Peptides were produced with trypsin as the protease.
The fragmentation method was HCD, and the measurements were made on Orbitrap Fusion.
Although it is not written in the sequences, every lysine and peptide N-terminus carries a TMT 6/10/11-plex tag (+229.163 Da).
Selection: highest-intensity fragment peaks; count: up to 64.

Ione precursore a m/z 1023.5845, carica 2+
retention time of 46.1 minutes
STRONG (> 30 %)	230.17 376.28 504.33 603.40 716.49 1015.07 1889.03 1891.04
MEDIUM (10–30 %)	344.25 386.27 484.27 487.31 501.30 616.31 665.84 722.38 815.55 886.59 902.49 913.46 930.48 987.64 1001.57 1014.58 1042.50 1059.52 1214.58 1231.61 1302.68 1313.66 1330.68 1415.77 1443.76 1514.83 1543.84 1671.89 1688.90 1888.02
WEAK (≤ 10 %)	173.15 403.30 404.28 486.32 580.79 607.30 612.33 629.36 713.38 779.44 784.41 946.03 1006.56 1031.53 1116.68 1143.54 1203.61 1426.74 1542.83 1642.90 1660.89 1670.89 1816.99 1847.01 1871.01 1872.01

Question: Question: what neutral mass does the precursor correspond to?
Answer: The neutral mass is 2045.154 Da, from (m/z − 1.00728) × 2.

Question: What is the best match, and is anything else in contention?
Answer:
* RDQTAEETAVLVQK: 0.99

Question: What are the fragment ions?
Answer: y(1) = 376.28, y(2) = 504.33, y(3) = 603.40, y(4) = 716.49, y(5) = 815.55, y(6) = 886.59, y(7) = 987.64, y(8) = 1116.68, y(13) = 1660.89, b(1) = 386.27, b(2) = 501.30, b(3) = 629.36, b(6) = 930.48, b(7) = 1059.52, b(8)^2 = 580.79, b(9) = 1231.61, b(9)^2 = 616.31, b(10) = 1330.68, b(10)^2 = 665.84, b(11) = 1443.76, b(11)^2 = 722.38, b(12) = 1542.83, b(13) = 1670.89, y(2)-18 = 486.32, y(2)-17 = 487.31, y(13)-18 = 1642.90, b(2)-17 = 484.27, b(3)-17 = 612.33, b(4)-17 = 713.38, b(5)-17 = 784.41, b(6)-17 = 913.46, b(7)-17 = 1042.50, b(8)-17 = 1143.54, b(9)-17 = 1214.58, b(9)-18^2 = 607.30, b(10)-17 = 1313.66, b(11)-17 = 1426.74, a(6) = 902.49, a(7) = 1031.53, a(9) = 1203.61, a(10) = 1302.68, a(11) = 1415.77, a(12) = 1514.83, p-18^2 = 1014.58, p-17^2 = 1015.07, intact tag = 230.17, b(12) isotope = 1543.84, b(13) isotope = 1671.89

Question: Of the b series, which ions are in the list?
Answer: b1, b2, b3, b6, b7, b8, b9, b10, b11, b12 and b13.

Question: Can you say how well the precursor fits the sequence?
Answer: Calculated m/z: 1023.5834; error: +1.1 ppm.

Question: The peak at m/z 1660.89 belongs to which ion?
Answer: The m/z 1660.89 peak is y(13), meaning the last 13 residues (DQTAEETAVLVQK), charge 1+.